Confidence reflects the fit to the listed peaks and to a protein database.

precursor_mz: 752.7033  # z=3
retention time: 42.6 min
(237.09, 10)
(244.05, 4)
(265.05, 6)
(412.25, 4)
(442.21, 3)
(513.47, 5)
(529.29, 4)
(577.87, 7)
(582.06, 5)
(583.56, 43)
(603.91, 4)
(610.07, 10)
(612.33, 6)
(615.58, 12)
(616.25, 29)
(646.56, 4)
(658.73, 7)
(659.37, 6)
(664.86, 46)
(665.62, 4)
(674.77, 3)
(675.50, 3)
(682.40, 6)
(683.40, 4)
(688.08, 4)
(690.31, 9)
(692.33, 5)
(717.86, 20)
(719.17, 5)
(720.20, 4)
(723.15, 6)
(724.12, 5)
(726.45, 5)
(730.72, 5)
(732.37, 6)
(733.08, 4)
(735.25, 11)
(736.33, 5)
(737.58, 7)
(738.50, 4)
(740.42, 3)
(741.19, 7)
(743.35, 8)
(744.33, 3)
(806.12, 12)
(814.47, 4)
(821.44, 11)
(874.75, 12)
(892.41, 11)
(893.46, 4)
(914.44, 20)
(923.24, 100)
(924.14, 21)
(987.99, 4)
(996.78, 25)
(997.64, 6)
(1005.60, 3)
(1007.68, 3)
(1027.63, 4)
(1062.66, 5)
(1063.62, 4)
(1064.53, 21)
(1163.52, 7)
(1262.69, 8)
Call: TYFPHFDVSHGSAQVKGH(cam)GK
Confidence: very low, 35%
Other contenders: TYFPHFDVSHGSAQVK(cam)GHGK (very low, 35%)
The site of the modification is ambiguous.
Neutral mass: 2255.088 Da
Fragment ions (first sequence): 923.24 [y17++]; 664.86 [y18+++]; 583.56 [y5 or y16+++]; 996.78 [y18++]; 914.44 [y17-NH3++ or y17-H2O++]; 874.75 [y16++]; 806.12 [y15++]; 892.41 [b16-H2O++]; 237.09 [a2]; 265.05 [b2]; 732.37 [y14++]; 682.40 [y6]; 582.06 [y11++]; 513.47 [y10++]; 412.25 [b3]; 674.77 [y13++]

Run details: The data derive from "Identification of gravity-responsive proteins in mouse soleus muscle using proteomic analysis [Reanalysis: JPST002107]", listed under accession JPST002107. Biological source: Mus musculus. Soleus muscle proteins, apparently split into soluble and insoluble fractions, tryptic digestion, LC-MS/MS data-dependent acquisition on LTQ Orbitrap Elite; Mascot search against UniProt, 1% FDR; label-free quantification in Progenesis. Sample details: strain: C57BL/6J; material: soleus muscle; treatment: hypergravity. Proteolysis: trypsin. Instrument: LTQ Orbitrap Elite. The fragment scans are low resolution (about ±0.5 m/z).